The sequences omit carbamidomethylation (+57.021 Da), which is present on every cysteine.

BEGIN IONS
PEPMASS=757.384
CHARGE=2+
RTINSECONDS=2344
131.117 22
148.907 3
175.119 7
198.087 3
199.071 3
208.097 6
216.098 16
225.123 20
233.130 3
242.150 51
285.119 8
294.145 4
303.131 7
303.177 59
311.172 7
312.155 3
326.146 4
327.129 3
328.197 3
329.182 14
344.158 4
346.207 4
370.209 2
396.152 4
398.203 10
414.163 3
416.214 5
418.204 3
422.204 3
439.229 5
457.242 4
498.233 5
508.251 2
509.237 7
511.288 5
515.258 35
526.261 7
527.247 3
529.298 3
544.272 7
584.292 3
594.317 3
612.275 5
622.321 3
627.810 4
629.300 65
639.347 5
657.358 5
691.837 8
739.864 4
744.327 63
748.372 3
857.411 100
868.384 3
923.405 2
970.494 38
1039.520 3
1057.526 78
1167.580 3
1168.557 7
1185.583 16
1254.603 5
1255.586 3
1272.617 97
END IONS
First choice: LQSQSIIDNPDQR (confidence 99%)
Modified residues: none | Explained intensity: 88% | Cleavages seen: 11 of 12 | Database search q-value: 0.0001 | Taxon: Pisum sativum | Residues whose order the peaks leave open: L1-Q2
Matched peaks:
mz,ion
175.119,y1
198.087,int QS-H2O
216.098,int QS
225.123,b2-NH3
242.150,b2
285.119,int SQS-H2O
303.131,int SQS
303.177,y2
311.172,b3-H2O
312.155,b3-NH3
326.146,int QSQ-H2O
327.129,int DNP
329.182,b3
344.158,int QSQ
416.214,int SQSI
418.204,y3
439.229,b4-H2O
457.242,b4
498.233,y4-NH3
515.258,y4
526.261,b5-H2O
527.247,b5-NH3
544.272,b5
584.292,y10-H2O++
612.275,y5-NH3
627.810,y11-H2O++
629.300,y5
639.347,b6-H2O
657.358,b6
691.837,y12-H2O++
744.327,y6
748.372,p-H2O++
857.411,y7
970.494,y8
1039.520,y9-H2O
1057.526,y9
1167.580,y10-H2O
1168.557,y10-NH3
1185.583,y10
1254.603,y11-H2O
1255.586,y11-NH3
1272.617,y11

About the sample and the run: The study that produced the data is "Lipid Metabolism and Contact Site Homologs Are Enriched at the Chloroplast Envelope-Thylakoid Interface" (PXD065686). The origin of the sample is Lathyrus oleraceus. Experimental condition: material: chloroplast membrane fraction; extract: sucrose gradient membrane fraction, in-gel tryptic digest. Enzymatic digestion was performed using trypsin. Run on Orbitrap Eclipse.